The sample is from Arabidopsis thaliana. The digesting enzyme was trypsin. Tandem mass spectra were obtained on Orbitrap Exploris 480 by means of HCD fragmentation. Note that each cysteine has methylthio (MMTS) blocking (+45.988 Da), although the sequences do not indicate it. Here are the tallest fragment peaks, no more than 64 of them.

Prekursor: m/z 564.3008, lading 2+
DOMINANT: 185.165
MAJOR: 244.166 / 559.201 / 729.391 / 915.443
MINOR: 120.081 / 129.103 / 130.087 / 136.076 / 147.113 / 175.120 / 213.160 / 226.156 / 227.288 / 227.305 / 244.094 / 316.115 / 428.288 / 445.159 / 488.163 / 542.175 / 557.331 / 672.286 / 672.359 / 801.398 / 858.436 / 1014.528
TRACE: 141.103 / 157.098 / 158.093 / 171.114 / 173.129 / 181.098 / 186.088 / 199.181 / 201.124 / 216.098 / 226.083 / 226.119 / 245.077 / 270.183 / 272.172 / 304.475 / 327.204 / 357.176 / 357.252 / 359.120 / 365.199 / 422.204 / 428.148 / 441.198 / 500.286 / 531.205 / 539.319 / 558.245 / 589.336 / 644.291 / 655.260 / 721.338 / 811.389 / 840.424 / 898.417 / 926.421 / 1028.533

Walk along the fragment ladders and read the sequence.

The precursor ion at m/z 564.3008 carries charge 2+, so its neutral mass is 1126.587 Da.

y series, C-terminal residue first, counted from water plus a proton (19.018):
y1 147.113: +128.095 = K
y2 244.166: +97.053 = P
y3 357.252: +113.086 = L/I
y4 428.288: +71.036 = A
y5 557.331: +129.043 = E
y6 672.359: +115.028 = D
y7 801.398: +129.039 = E
y8 915.443: +114.045 = N
y9 1028.533: +113.090 = L/I
Gap from the last y ion to MH+: 99.06 = V

Starting from a proton (1.007), the b series reads from the N-terminus:
b2 213.160: +212.153 = possibly L/I + V
b3 327.204: +114.044 = N

Result: VINEDEAIPK, 1126.587 Da (calculated). The mass differences alone cannot distinguish L from I.

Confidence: almost certain, 99%
Labelled peaks:
129.103,y1-H2O
130.087,y1-NH3
147.113,y1
185.165,a2
213.160,b2
216.098,internal NE-CO
226.083,internal NE-H2O
226.156,y2-H2O
244.094,internal NE
244.166,y2
245.077,internal ED
316.115,internal DEA
327.204,b3
357.176,internal INE
357.252,y3
359.120,internal NED
428.288,y4
445.159,internal EDEA
488.163,internal NEDE
539.319,y5-H2O
557.331,y5
672.359,y6
801.398,y7
898.417,y8-NH3
915.443,y8
1028.533,y9